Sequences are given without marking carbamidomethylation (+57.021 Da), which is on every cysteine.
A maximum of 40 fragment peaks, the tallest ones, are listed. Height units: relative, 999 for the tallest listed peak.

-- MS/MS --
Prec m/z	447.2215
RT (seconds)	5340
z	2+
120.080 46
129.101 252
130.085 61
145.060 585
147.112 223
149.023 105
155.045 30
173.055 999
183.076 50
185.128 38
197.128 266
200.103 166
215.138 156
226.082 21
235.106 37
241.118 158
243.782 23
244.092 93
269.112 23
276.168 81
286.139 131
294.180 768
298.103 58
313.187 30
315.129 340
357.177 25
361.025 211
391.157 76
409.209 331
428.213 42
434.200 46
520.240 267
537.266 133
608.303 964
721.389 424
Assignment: (+43.01)-EIAQDFK (confidence 0.90)
Elemental formula: C39H60N10O14
Monoisotopic mass: 892.4290 Da
Mass error: -0.7 ppm
Explained intensity: 84%
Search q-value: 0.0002
Observed mass: 892.428 Da
Assigned peaks: b1 173.055; y5 608.303; y2 294.180; a1 145.060; y6 721.389; internal AQD 315.129; y3 409.209; y4-17 520.240; y1-18 129.101; y1 147.112; internal AQ 200.103; y4 537.266; b2 286.139; internal QD 244.092; y2-18 276.168; internal QDF 391.157; y1-17 130.085; imm F 120.080; internal IAQD 428.213; internal IA 185.128; internal IAQ 313.187; b3 357.177

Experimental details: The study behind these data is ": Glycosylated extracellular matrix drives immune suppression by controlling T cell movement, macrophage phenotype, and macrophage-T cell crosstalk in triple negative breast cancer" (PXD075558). The origin of the sample is Homo sapiens. Digest: trypsin. Instrument = Q Exactive.